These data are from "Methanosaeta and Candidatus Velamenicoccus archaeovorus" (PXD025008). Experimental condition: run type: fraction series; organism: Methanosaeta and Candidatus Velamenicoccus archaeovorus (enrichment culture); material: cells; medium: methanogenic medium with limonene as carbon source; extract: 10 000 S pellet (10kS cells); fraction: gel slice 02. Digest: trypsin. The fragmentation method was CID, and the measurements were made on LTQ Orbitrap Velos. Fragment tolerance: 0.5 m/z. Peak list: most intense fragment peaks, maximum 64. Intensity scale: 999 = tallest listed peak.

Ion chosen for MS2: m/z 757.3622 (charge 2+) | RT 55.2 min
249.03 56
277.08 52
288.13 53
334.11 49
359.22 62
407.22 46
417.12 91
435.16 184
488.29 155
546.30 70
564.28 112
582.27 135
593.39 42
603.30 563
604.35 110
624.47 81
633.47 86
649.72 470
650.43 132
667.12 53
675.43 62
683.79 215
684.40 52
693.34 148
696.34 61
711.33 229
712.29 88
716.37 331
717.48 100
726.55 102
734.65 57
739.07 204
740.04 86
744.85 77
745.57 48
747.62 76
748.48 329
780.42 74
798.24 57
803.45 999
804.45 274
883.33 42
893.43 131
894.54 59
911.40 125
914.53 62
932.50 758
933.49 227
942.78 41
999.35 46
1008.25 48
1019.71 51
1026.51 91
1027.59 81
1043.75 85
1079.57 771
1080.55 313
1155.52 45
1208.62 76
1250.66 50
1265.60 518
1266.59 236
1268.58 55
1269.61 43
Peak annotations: 359.22 y3; 488.29 y4; 603.30 y5; 716.37 y6; 803.45 y7; 932.50 y8; 1079.57 y9; 1208.62 y10; 1265.60 y11; 633.47 y11++; 683.79 y12++; 249.03 b2; 435.16 b4; 582.27 b5; 711.33 b6; 798.24 b7; 911.40 b8; 1026.51 b9; 1155.52 b10; 1268.58 b11; 914.53 y8-H2O; 624.47 y11-H2O++; 288.13 b3-H2O; 417.12 b4-H2O; 564.28 b5-H2O; 693.34 b6-H2O; 780.42 b7-H2O; 893.43 b8-H2O; 1250.66 b11-H2O; 407.22 a4; 748.48 p-H2O++; 604.35 y5 isotope; 712.29 b6 isotope; 717.48 y6 isotope; 804.45 y7 isotope; 894.54 b8-H2O isotope; 933.49 y8 isotope; 1080.55 y9 isotope; 1266.59 y11 isotope; 1269.61 b11 isotope
Top candidate: FTGEFESIDEIAR [almost certain]
Calculated mass: 1512.7096 Da
Mass error: +0.1 ppm
Bond coverage: 11 of 12
Observed mass: 1512.710 Da
Stretches of unproven order: A12-R13